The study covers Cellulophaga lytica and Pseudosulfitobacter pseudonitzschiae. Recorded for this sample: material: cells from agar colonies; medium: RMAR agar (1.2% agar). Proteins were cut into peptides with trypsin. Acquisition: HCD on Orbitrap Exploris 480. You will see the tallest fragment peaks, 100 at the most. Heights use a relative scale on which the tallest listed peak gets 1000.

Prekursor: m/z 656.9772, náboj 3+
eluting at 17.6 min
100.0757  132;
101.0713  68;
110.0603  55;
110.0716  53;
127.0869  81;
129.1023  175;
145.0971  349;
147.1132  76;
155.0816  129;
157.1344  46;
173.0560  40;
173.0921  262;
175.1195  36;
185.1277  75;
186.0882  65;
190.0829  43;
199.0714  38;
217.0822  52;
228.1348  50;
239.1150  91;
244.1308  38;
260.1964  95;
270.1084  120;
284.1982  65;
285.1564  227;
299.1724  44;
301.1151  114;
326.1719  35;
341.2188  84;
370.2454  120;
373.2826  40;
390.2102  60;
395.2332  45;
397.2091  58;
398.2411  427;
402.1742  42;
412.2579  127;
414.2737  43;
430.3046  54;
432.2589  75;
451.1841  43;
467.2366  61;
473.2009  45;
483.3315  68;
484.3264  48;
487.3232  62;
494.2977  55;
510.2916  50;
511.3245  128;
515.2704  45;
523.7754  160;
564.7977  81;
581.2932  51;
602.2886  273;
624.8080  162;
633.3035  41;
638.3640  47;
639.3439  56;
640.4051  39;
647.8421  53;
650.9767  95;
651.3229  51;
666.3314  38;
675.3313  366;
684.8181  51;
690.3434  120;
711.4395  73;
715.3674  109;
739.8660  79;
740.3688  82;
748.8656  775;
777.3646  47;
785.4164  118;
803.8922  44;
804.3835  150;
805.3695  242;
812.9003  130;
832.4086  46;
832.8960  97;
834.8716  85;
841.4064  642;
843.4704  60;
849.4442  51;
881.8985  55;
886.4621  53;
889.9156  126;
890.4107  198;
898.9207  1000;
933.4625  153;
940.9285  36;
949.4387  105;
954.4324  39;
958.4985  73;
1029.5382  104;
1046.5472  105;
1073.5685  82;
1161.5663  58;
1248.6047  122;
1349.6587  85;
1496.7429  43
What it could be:
- ATDGQFTSDIKDEEERK: 99%
Chemical formula: C81H129N23O34
Error: +1.3 ppm
Bonds covered: 14 of 16
Source protein: Alpha amylase catalytic region (Celly_2422, F0RHH3)
Residues: 93-109
Observed mass: 1967.910 Da
Annotation: 147.11 y1; 432.26 y3; 690.34 y5; 805.37 y6; 933.46 y7; 467.24 y7++; 1046.55 y8; 523.78 y8++; 1161.57 y9; 581.29 y9++; 1248.60 y10; 624.81 y10++; 1349.66 y11; 675.33 y11++; 1496.74 y12; 748.87 y12++; 812.90 y13++; 841.41 y14++; 898.92 y15++; 949.44 y16++; 173.09 b2; 473.20 b5; 129.10 y1-H2O; 515.27 y8-NH3++; 666.33 y11-H2O++; 739.87 y12-H2O++; 803.89 y13-H2O++; 804.38 y13-NH3++; 832.41 y14-H2O++; 832.90 y14-NH3++; 889.92 y15-H2O++; 890.41 y15-NH3++; 940.93 y16-NH3++; 155.08 b2-H2O; 270.11 b3-H2O; 145.10 a2; 650.98 prec-H2O+++; 173.06 int DG; 186.09 int GQ; 199.07 int TD-H2O; 217.08 int TD; 244.13 int KD; 301.12 int DGQ; 451.18 int FTSD; 101.07 imm(Q); 740.37 y12-H2O++ M+1